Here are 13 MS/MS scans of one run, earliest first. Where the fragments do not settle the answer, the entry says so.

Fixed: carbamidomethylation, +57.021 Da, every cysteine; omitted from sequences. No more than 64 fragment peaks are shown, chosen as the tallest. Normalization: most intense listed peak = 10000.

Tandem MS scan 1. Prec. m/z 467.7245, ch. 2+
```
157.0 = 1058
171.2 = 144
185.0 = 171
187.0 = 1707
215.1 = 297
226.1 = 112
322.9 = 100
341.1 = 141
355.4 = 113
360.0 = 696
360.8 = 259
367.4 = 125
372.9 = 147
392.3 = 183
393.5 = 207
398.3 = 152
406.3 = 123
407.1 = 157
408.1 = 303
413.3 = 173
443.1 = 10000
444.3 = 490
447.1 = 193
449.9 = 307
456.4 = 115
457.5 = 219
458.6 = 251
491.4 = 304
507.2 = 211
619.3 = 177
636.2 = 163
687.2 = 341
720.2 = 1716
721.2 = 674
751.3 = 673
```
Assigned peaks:
360.0 → y3
491.4 → y4
720.2 → y7
157.0 → y1-18
408.1 → y8-18(2+)
187.0 → a2
721.2 → y7 iso1
Proposed peptide: TLGGDMQGR (prob. 90%)

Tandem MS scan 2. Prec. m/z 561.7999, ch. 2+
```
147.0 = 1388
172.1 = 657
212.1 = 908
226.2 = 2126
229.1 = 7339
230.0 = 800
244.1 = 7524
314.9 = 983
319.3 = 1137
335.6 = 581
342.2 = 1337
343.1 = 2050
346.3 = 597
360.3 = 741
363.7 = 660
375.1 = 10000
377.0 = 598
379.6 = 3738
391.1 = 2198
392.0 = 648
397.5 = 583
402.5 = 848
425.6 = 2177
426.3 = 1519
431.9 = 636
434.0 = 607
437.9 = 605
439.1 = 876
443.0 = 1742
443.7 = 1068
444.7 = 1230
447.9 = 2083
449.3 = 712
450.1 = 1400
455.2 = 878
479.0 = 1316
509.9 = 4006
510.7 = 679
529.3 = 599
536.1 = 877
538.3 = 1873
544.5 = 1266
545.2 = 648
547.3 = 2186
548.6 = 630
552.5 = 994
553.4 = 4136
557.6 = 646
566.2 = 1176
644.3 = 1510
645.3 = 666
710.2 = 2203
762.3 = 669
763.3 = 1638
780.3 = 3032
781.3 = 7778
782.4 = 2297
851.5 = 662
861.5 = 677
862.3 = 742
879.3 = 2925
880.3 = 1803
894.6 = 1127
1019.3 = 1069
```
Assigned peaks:
147.0 → y1
244.1 → y2
343.1 → y3
644.3 → y6
781.3 → y7
894.6 → y8
447.9 → y8(2+)
229.1 → b2
342.2 → b3
566.2 → b5
780.3 → b7
879.3 → b8
212.1 → b2-17
762.3 → b7-18
763.3 → b7-17
861.5 → b8-18
862.3 → b8-17
391.1 → y7(2+) or b7(2+)
645.3 → y6 iso1
782.4 → y7 iso1
880.3 → b8 iso1
Proposed peptide: NNIHSVDVPK (prob. 99%)

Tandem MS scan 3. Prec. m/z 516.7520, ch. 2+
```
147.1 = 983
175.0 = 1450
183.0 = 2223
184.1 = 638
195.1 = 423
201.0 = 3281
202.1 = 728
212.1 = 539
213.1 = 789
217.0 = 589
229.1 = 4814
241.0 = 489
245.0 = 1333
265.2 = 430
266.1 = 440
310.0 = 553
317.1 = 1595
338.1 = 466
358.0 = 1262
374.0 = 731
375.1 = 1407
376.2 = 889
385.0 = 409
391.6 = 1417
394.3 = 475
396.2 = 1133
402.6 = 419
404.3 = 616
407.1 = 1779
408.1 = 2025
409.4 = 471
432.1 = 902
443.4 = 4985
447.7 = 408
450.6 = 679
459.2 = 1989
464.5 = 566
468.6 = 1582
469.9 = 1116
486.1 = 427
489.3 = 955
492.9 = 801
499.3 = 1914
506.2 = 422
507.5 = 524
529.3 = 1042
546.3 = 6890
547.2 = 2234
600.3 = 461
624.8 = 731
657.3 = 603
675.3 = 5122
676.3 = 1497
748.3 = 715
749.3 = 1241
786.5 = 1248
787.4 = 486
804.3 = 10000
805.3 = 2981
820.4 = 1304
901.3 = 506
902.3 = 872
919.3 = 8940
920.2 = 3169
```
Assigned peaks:
175.0 → y1
375.1 → y3
489.3 → y4
245.0 → y4(2+)
546.3 → y5
675.3 → y6
338.1 → y6(2+)
804.3 → y7
402.6 → y7(2+)
919.3 → y8
229.1 → b2
358.0 → b3
657.3 → y6-18
901.3 → y8-18
902.3 → y8-17
201.0 → a2
459.2 → a4
547.2 → y5 iso1
676.3 → y6 iso1
805.3 → y7 iso1
920.2 → y8 iso1
Proposed peptide: LDEEGNSLR (prob. 99%)

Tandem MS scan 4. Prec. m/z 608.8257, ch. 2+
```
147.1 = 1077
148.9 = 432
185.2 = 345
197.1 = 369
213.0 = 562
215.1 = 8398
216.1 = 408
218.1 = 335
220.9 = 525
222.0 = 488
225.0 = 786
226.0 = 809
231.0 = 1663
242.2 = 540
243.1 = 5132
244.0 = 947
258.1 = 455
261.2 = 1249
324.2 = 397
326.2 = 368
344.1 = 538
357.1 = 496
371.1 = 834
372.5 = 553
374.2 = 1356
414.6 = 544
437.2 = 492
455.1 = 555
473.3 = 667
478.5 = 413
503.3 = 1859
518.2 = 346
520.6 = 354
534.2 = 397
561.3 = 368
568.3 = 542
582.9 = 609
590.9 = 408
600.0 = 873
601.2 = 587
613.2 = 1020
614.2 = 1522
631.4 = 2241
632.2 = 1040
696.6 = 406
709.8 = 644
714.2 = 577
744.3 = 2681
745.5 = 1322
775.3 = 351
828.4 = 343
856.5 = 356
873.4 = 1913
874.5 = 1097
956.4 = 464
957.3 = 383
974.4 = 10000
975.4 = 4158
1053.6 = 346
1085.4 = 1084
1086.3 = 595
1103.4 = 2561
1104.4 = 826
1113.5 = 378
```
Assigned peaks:
147.1 → y1
261.2 → y2
374.2 → y3
503.3 → y4
631.4 → y5
744.3 → y6
873.4 → y7
437.2 → y7(2+)
974.4 → y8
1103.4 → y9
243.1 → b2
344.1 → b3
473.3 → b4
714.2 → b6
357.1 → y3-17
613.2 → y5-18
614.2 → y5-17
856.5 → y7-17
1085.4 → y9-18
225.0 → b2-18
326.2 → b3-18
455.1 → b4-18
568.3 → b5-18
1053.6 → b9-17
215.1 → a2
600.0 → precursor-18(2+)
632.2 → y5 iso1
745.5 → y6 iso1
874.5 → y7 iso1
975.4 → y8 iso1
1086.3 → y9-18 iso1
1104.4 → y9 iso1
Proposed peptide: IETEIQELNK (prob. 99%)

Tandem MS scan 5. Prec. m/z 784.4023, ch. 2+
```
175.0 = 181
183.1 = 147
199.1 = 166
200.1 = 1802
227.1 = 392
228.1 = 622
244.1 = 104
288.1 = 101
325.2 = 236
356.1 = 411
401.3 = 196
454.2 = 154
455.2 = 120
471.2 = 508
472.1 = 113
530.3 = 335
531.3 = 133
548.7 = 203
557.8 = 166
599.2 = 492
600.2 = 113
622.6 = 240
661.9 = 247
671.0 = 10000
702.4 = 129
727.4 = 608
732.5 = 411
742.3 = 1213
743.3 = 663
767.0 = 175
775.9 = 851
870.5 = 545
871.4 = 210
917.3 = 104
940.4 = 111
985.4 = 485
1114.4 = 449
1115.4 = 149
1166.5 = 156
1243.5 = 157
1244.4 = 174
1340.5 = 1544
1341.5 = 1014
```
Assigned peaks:
175.0 → y1
288.1 → y2
530.3 → y4
742.3 → y6
870.5 → y7
985.4 → y8
1114.4 → y9
622.6 → y10(2+)
1340.5 → y11
671.0 → y11(2+)
727.4 → y12(2+)
228.1 → b2
325.2 → b3
548.7 → y9-18(2+)
661.9 → y11-18(2+)
200.1 → a2
531.3 → y4 iso1
743.3 → y6 iso1
871.4 → y7 iso1
1115.4 → y9 iso1
1341.5 → y11 iso1
Proposed peptide: NLPEEDKPDEIIR (prob. 99%)

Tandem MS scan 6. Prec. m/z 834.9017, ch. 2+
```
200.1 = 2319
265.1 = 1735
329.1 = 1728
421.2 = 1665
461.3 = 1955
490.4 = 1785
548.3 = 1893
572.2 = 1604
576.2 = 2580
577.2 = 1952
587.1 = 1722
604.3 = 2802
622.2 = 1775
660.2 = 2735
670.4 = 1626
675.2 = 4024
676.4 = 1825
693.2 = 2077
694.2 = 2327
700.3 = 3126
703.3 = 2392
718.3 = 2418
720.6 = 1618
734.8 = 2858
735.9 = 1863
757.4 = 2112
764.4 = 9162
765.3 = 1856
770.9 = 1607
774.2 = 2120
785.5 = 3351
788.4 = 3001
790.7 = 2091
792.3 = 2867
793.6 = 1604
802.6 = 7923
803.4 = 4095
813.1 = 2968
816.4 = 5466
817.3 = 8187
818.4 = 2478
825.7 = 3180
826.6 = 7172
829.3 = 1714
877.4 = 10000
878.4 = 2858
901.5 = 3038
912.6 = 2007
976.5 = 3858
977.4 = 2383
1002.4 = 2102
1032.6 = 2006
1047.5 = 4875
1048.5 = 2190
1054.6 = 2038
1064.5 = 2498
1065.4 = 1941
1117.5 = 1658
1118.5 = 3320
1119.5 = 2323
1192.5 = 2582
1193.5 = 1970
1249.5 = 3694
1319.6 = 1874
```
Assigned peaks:
764.4 → y8
877.4 → y9
976.5 → y10
1047.5 → y11
1118.5 → y12
1319.6 → y15
660.2 → y15(2+)
622.2 → b7
693.2 → b8
792.3 → b9
200.1 → y2-18
675.2 → b8-18
774.2 → b9-18
1249.5 → b14-18
825.7 → precursor-18(2+)
826.6 → precursor-17(2+)
676.4 → b8-18 iso1
765.3 → y8 iso1
878.4 → y9 iso1
977.4 → y10 iso1
1048.5 → y11 iso1
1119.5 → y12 iso1
Proposed peptide: SDM(ox)GGSAAVIGAM(ox)SAIAK (prob. 90%)

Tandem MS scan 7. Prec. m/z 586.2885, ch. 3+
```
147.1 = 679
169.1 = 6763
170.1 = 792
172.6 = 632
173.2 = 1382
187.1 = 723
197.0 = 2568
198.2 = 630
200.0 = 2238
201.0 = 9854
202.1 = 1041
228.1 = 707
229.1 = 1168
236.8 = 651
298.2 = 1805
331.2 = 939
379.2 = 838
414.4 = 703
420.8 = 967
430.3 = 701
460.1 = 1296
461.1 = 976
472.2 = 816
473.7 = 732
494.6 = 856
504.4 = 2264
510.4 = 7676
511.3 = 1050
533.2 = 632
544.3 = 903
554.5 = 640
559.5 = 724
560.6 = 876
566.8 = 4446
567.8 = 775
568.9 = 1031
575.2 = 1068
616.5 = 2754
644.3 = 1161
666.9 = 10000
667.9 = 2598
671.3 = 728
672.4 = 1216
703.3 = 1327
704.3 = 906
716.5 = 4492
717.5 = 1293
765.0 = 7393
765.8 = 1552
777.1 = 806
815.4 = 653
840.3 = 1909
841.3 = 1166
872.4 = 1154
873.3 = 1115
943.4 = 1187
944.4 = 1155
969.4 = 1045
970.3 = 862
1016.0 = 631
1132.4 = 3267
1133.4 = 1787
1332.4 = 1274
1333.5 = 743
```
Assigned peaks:
331.2 → y3
460.1 → y4
575.2 → y5
703.3 → y6
840.3 → y7
420.8 → y7(2+)
969.4 → y8
1132.4 → y9
566.8 → y9(2+)
616.5 → y10(2+)
1332.4 → y11
666.9 → y11(2+)
716.5 → y12(2+)
765.0 → y13(2+)
510.4 → y13(3+)
229.1 → b2
201.0 → a2
298.2 → a3
841.3 → y7 iso1
1133.4 → y9 iso1
1333.5 → y11 iso1
Proposed peptide: DIPVTVYEHQDEGVR (prob. 99%)

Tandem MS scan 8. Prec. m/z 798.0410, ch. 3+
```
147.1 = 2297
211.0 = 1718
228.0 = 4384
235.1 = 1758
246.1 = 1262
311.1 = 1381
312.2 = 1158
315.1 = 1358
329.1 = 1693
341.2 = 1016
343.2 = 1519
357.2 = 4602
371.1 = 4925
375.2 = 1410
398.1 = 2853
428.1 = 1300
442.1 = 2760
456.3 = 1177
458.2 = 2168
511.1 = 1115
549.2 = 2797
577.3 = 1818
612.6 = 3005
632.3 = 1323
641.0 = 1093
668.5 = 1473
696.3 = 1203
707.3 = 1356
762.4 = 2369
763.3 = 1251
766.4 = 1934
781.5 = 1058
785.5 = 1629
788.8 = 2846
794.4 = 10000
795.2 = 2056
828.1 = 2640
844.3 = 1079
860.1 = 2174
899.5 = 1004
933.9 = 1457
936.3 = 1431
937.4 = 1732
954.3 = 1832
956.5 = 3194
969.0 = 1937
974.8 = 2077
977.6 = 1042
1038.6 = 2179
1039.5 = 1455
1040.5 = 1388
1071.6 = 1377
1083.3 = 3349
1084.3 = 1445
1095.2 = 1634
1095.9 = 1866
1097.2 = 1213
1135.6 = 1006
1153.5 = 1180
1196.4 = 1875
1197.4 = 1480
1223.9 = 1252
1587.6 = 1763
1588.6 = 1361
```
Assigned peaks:
147.1 → y1
899.5 → y8
956.5 → y9
1071.6 → y10
1587.6 → y15
794.4 → y15(2+)
860.1 → y16(2+)
933.9 → y17(2+)
969.0 → y18(2+)
1083.3 → y20(2+)
228.0 → b2
357.2 → b3
456.3 → b4
974.8 → b18(2+)
211.0 → b2-17
329.1 → a3
785.5 → y7-17 or y15-18(2+)
1588.6 → y15 iso1
Proposed peptide: VQEVAFMPM(ox)NASDGPHYGANIK (prob. 98%)

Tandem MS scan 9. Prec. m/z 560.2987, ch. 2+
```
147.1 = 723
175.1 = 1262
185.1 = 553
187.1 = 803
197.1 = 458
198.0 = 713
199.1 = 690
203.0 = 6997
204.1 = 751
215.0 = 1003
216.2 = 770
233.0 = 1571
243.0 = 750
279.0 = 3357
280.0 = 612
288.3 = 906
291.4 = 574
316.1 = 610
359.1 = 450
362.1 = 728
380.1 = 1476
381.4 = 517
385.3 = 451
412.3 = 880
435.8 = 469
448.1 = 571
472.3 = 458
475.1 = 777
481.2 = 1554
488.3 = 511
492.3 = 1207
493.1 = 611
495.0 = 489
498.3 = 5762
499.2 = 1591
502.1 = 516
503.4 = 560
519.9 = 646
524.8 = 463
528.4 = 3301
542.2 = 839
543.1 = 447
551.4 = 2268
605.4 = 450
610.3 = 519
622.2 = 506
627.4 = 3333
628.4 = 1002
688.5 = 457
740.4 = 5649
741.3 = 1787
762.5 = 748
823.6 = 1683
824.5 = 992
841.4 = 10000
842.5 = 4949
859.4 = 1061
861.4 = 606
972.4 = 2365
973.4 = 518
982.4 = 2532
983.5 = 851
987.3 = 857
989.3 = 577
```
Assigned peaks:
175.1 → y1
288.3 → y2
498.3 → y4
627.4 → y5
740.4 → y6
841.4 → y7
972.4 → y8
279.0 → b2
380.1 → b3
493.1 → b4
622.2 → b5
481.2 → y4-17
610.3 → y5-17
412.3 → y7-18(2+)
362.1 → b3-18
475.1 → b4-18
551.4 → precursor-18(2+)
499.2 → y4 iso1
628.4 → y5 iso1
741.3 → y6 iso1
842.5 → y7 iso1
973.4 → y8 iso1
Proposed peptide: M(ox)MTLEPIIR (prob. 70%); MM(ox)TLEPIIR (prob. 30%)

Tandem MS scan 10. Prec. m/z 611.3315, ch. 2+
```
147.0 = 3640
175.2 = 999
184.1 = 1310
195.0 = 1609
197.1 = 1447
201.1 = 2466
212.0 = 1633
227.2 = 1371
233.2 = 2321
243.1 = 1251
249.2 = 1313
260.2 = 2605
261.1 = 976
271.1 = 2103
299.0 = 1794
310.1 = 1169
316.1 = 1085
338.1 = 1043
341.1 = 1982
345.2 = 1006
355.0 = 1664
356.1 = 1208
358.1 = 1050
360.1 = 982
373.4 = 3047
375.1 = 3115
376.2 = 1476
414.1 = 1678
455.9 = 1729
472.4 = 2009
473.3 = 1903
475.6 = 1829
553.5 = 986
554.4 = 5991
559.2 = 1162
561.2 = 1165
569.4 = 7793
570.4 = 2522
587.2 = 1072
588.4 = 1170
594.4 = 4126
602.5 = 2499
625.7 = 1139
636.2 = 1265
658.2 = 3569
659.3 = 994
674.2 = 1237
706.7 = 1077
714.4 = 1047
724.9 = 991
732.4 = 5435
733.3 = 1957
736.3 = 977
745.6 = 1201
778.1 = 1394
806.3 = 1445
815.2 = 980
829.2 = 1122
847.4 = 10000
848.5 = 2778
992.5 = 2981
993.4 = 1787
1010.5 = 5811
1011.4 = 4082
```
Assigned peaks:
147.0 → y1
260.2 → y2
373.4 → y3
472.4 → y4
569.4 → y5
732.4 → y6
847.4 → y7
1010.5 → y8
554.4 → y9(2+)
212.0 → b2
375.1 → b3
243.1 → y2-17
992.5 → y8-18
195.0 → b2-17
358.1 → b3-17
636.2 → b5-17
184.1 → a2
602.5 → precursor-18(2+)
570.4 → y5 iso1
848.5 → y7 iso1
993.4 → y8-18 iso1
1011.4 → y8 iso1
Proposed peptide: NPYDYPVLLK (prob. 99%)

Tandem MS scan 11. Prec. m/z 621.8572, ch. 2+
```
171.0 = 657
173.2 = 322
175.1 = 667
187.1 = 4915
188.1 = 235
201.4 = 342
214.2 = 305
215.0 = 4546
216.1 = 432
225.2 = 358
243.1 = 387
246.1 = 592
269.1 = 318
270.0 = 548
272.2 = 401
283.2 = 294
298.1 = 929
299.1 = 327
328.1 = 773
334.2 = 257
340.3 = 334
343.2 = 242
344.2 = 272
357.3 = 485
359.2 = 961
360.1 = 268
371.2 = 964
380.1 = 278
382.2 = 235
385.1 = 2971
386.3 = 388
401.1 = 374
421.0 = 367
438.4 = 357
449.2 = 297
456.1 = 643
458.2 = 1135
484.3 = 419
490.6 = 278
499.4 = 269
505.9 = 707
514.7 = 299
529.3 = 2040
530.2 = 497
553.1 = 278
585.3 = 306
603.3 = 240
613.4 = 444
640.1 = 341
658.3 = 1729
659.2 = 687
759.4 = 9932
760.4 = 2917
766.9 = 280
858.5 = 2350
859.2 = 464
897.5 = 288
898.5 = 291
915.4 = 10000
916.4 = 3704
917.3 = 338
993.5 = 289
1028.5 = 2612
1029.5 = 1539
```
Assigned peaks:
175.1 → y1
246.1 → y2
359.2 → y3
458.2 → y4
529.3 → y5
658.3 → y6
759.4 → y7
380.1 → y7(2+)
858.5 → y8
915.4 → y9
1028.5 → y10
215.0 → b2
328.1 → b3
385.1 → b4
484.3 → b5
585.3 → b6
371.2 → y7-18(2+)
897.5 → y9-18
898.5 → y9-17
187.1 → a2
456.1 → a5
360.1 → y3 iso1
386.3 → b4 iso1
530.2 → y5 iso1
659.2 → y6 iso1
760.4 → y7 iso1
916.4 → y9 iso1
1029.5 → y10 iso1
Proposed peptide: DVLGVTEAVLAR (prob. 99%)

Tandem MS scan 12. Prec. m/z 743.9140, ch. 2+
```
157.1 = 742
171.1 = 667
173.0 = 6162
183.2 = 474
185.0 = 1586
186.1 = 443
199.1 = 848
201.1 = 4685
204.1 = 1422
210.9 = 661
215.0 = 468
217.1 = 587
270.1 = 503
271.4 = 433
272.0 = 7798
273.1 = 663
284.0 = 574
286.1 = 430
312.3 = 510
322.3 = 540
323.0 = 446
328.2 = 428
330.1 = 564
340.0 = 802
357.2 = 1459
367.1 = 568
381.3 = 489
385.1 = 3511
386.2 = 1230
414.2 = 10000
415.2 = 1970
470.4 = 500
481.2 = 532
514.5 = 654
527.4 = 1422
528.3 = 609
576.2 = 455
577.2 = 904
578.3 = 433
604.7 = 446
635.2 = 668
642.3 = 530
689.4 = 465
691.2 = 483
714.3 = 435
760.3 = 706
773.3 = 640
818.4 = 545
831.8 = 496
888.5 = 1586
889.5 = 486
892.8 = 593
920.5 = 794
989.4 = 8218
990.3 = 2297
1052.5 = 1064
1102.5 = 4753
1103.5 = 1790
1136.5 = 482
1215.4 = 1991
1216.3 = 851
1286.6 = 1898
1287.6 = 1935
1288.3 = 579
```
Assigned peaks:
204.1 → y2
414.2 → y4
527.4 → y5
642.3 → y6
773.3 → y7
888.5 → y8
989.4 → y9
1102.5 → y10
1215.4 → y11
1286.6 → y12
201.1 → b2
272.0 → b3
385.1 → b4
714.3 → b7
183.2 → b2-18
367.1 → b4-18
173.0 → a2
357.2 → a4
470.4 → a5
386.2 → b4 iso1
415.2 → y4 iso1
528.3 → y5 iso1
889.5 → y8 iso1
990.3 → y9 iso1
1103.5 → y10 iso1
1216.3 → y11 iso1
1287.6 → y12 iso1
Proposed peptide: TVALITDMDIPLGK (prob. 99%)

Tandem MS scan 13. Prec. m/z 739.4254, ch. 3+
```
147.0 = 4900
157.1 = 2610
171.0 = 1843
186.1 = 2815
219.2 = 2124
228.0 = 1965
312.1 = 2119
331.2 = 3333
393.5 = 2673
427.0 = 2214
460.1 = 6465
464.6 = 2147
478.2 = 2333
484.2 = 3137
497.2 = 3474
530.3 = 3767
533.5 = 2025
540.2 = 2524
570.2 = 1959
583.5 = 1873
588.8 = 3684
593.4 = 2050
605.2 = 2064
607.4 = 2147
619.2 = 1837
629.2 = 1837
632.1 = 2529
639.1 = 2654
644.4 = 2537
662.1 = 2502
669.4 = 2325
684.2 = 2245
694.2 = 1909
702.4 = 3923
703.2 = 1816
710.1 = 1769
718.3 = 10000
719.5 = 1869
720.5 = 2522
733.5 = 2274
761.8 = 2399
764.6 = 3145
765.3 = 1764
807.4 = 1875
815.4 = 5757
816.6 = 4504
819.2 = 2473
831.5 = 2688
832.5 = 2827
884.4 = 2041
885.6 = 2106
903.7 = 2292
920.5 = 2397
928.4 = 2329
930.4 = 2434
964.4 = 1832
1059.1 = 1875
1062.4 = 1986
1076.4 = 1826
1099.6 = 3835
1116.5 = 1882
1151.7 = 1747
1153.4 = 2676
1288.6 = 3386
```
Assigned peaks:
147.0 → y1
331.2 → y3
460.1 → y4
702.4 → y6
815.4 → y7
928.4 → y8
1099.6 → y10
619.2 → b5
718.3 → b6
831.5 → b7
1288.6 → b13
605.2 → y12-18(2+)
478.2 → a4
733.5 → precursor-18(3+)
703.2 → y6 iso1
719.5 → b6 iso1
Proposed peptide: KYDVIVIGTGAGNIILEEALK (prob. 99%)

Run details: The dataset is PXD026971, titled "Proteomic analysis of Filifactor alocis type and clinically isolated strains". The specimen is from Filifactor alocis. Conditions of this sample: material: cells; medium: fastidious anaerobe agar; time: 3 days; extract: tryptic digest (PreOmics iST). Proteins were cut into peptides with trypsin. Instrument used: Orbitrap Fusion. Fragmentation used: HCD. MS2 resolution: low (0.5 m/z tolerance).